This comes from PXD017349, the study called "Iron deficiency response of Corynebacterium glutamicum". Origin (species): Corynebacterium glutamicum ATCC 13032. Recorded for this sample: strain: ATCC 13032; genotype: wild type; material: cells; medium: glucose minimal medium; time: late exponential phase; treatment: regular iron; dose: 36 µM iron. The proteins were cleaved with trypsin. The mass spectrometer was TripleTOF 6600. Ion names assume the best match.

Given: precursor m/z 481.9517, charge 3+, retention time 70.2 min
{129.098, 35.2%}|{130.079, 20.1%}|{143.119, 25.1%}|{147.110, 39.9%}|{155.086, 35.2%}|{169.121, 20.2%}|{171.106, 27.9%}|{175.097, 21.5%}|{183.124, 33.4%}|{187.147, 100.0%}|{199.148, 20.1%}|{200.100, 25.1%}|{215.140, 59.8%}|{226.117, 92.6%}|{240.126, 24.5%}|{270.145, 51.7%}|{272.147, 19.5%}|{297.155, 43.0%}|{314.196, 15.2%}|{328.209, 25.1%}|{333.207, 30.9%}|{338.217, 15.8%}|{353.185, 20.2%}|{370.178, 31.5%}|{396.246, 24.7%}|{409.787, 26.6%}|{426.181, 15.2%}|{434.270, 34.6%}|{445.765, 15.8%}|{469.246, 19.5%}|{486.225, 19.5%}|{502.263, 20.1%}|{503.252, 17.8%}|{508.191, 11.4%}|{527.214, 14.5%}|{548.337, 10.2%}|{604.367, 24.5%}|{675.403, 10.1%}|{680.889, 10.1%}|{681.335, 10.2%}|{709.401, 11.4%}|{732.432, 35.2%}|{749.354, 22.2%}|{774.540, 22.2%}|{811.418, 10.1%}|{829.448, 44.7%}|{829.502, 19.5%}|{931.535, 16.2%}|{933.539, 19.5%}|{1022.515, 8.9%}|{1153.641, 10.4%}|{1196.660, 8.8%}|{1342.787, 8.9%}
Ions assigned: 333.21 -> y3 +SVK | 604.37 -> y6 +AVT | 675.40 -> y7 +A | 732.43 -> y8 +G | 1342.79 -> y14 | 215.14 -> b2 +TL | 187.15 -> a2
Candidate: TLLSSIPGAAVTSVK
Conf.: fairly confident
Other candidates: none close
Theoretical neutral mass: 1442.8344 Da | Precursor error: -0.8 ppm | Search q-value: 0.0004 | Protein: DNA-directed RNA polymerase subunit alpha (rpoA, Q8NSV2)